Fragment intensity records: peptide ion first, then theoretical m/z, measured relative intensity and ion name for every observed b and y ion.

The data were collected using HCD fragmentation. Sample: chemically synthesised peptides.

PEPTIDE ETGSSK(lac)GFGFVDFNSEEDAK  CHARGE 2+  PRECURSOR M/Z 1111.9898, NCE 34
147.113	144	y1
218.150	457	y2
231.098	97	b2
288.119	95	b3
333.177	300	y3
375.151	51	b4
462.219	367	y4
591.262	322	y5
678.294	519	y6
679.299	97	y12²⁺
719.321	38	b7
792.337	536	y7
866.389	39	b8
923.411	32	b9
939.405	780	y8
1054.432	991	y9
1153.501	646	y10
1300.569	271	y11
1357.591	999	y12
1504.659	321	y13
1545.686	73	b14
1561.681	797	y14
1761.760	105	b16
1761.797	105	y15

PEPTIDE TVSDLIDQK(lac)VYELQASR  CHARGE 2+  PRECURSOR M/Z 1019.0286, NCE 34
175.119	161	y1
201.123	375	b2
262.151	120	y2
288.155	104	b3
333.188	218	y3
403.182	269	b4
461.247	219	y4
516.266	189	b5
574.331	306	y5
629.350	37	b6
703.373	268	y6
744.377	33	b7
761.399	16	y12²⁺
866.437	689	y7
872.436	48	b8
965.505	626	y8
1072.552	35	b9
1165.621	435	y9
1293.680	409	y10
1408.707	999	y11
1521.791	345	y12
1634.875	55	y13
1749.902	33	y14
1836.934	62	y15

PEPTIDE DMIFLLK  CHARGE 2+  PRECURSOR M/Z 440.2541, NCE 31
147.113	359	y1
247.075	458	b2
260.197	433	y2
260.678	14	y4²⁺
317.220	19	y5²⁺
360.159	134	b3
373.281	363	y3
507.227	24	b4
520.349	554	y4
633.433	999	y5
733.395	12	b6
764.474	9	y6

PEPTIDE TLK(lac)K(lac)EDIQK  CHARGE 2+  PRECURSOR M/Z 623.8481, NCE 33
147.113	204	y1
215.139	190	b2
275.171	147	y2
388.255	141	y3
415.255	198	b3
416.724	6	y6²⁺
430.224	6	b6²⁺
503.282	191	y4
516.782	411	y7²⁺
573.324	76	y8²⁺
615.371	22	b4
632.325	390	y5
744.414	16	b5
832.441	769	y6
859.441	58	b6
972.525	15	b7
1032.557	999	y7
1145.641	43	y8